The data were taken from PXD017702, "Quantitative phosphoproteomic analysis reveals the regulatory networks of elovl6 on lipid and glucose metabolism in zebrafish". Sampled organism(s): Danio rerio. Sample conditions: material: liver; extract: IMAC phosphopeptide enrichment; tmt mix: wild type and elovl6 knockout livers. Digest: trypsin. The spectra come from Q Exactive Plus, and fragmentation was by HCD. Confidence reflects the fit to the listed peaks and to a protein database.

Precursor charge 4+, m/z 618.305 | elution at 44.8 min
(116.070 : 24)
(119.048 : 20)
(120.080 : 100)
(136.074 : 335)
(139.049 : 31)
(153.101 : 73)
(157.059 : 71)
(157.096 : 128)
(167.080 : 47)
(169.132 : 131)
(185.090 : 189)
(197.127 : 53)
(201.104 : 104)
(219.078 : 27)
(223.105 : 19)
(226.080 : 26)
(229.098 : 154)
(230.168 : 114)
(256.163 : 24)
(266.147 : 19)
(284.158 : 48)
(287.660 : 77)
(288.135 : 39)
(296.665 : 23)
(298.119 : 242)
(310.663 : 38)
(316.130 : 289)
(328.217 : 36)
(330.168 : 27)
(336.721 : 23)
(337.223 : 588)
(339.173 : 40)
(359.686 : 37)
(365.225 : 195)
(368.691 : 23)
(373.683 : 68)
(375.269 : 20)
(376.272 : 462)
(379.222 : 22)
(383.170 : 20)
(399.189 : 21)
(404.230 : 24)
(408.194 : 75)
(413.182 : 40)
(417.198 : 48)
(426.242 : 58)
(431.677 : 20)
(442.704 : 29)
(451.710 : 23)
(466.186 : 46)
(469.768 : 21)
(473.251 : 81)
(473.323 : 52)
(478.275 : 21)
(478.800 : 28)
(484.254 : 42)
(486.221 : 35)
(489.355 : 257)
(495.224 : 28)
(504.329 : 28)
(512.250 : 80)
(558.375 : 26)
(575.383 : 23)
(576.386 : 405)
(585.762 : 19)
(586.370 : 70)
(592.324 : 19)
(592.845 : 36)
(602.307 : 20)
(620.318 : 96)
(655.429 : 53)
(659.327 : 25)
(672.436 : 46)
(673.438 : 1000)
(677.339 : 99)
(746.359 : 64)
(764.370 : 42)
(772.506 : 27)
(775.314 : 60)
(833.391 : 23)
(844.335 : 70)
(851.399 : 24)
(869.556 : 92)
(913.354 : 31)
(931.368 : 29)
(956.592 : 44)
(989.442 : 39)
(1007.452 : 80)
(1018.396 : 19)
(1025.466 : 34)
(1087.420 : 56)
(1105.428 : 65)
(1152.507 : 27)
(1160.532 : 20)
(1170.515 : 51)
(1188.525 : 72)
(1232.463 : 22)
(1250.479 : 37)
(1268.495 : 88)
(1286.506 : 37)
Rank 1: [TMT6plex]-SSS[Phospho]FGSSSSYPMSPVPSIK[TMT6plex] (0.85); else [TMT6plex]-SS[Phospho]SFGSSSSYPMSPVPSIK[TMT6plex] (0.10)
Localization is not certain.
Modifications: a TMT 6/10/11-plex tag on the N-terminus, phosphorylation on S3 and a TMT 6/10/11-plex tag on K19 | Chemical formula: C100[13C]8H171N22[15N]2O37PS | Calculated monoisotopic mass: 2469.1904 Da | Cleavages seen: 10 of 18 | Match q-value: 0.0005 | Organism: Danio rerio | Residues the ladder does not order: S1-S2, S3-G5, S6-Y10, P11-M12
Peaks accounted for (best match): immonium F = 120.08 | immonium Y = 136.07 | int(SP-CO) = 157.10 | int(SP-H2O) = 167.08 | int(PV-CO) = 169.13 | int(SP) = 185.09 | int(PV) = 197.13 | int(PM-CO) = 201.10 | int(MS) = 219.08 | int(PM) = 229.10 | tag ion = 230.17 | int(SPV-H2O) = 266.15 | int(SPV) = 284.16 | int(PMS-H2O) = 298.12 | int(PMS) = 316.13 | y4-H2O++ = 328.22 | y4++ = 337.22 | y1+ = 376.27 | b2+ = 404.23 | int(PMSP) = 413.18 | b3-H3PO4+ = 473.25 | y7++ = 478.80 | y2+ = 489.36 | int(PMSPV) = 512.25 | y3-H2O+ = 558.38 | y3+ = 576.39 | y9++ = 592.85 | b4-H3PO4+ = 620.32 | y4-H2O+ = 655.43 | y4+ = 673.44 | b5-H3PO4+ = 677.34 | b6-H3PO4+ = 764.37 | y5+ = 772.51 | b5+ = 775.31 | b6-H2O+ = 844.34 | b7-H3PO4+ = 851.40 | y6+ = 869.56 | b7-H2O+ = 931.37 | y7+ = 956.59 | b8-H2O+ = 1018.40 | b9-H3PO4+ = 1025.47 | b9-H2O+ = 1105.43 | b10-H3PO4+ = 1188.53 | b10-H2O+ = 1268.50 | b10+ = 1286.51